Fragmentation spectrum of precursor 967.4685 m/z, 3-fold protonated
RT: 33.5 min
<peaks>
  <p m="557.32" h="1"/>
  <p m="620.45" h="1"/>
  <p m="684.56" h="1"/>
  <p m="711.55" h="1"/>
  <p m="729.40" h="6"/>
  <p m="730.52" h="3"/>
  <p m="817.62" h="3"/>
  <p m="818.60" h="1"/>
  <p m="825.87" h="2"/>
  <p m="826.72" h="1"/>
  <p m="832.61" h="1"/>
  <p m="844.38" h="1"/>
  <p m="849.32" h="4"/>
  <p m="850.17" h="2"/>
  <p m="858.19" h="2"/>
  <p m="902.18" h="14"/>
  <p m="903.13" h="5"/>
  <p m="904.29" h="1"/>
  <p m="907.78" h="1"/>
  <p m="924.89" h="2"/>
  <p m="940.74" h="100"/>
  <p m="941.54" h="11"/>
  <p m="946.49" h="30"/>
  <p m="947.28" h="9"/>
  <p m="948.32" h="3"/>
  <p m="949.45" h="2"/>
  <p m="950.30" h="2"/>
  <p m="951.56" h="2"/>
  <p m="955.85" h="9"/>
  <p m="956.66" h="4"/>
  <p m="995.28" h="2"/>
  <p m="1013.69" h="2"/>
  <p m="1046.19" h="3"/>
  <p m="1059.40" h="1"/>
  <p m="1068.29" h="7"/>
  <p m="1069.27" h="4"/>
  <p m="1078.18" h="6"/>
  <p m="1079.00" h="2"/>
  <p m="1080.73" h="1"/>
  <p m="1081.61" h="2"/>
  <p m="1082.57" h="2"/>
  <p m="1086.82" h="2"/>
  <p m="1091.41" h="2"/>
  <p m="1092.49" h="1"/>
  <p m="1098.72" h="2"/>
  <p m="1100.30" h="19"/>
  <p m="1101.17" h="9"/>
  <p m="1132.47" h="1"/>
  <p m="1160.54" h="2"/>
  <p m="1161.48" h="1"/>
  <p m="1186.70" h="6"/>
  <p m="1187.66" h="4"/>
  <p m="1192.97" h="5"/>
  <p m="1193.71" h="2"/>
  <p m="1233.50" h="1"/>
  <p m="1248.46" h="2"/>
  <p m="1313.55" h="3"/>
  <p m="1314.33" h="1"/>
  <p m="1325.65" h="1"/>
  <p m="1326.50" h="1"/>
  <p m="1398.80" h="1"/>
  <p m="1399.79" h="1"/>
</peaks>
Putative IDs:
  QM[Oxidation]LQGKPLADTM[Oxidation]RPDTLQDYFGQSK [0.90]
Modifications: oxidation on M2 and oxidation on M12
Formula: C124H198N34O42S2
Calculated monoisotopic mass: 2899.3844 Da
Mass error: -0.3 ppm
Share of listed intensity explained: 22%
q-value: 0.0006
From protein: ATPase WRNIP1 (WRNIP1, Q96S55)
Protein positions: 220-244
Measured neutral mass: 2899.384 Da
Explained peaks: y6 729.40; y6 iso1 730.52; b15(2+) 858.19; y15(2+) 902.18; y24(3+) 924.89; b17-H2O(2+) 955.85; b10-NH3 1081.61; b10-NH3 iso1 1082.57; b19(2+) 1086.82; y19(2+) 1100.30; y10 1186.70; y10 iso1 1187.66

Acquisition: Organism(s): Homo sapiens. The sample: strain: HEK293T; material: cells; extract: anti-HA immunoprecipitate. The proteins underwent trypsin digestion. The fragmentation method was CID, and the measurements were made on LTQ Orbitrap Elite. Low-resolution MS/MS; allow 0.5 m/z on fragment masses.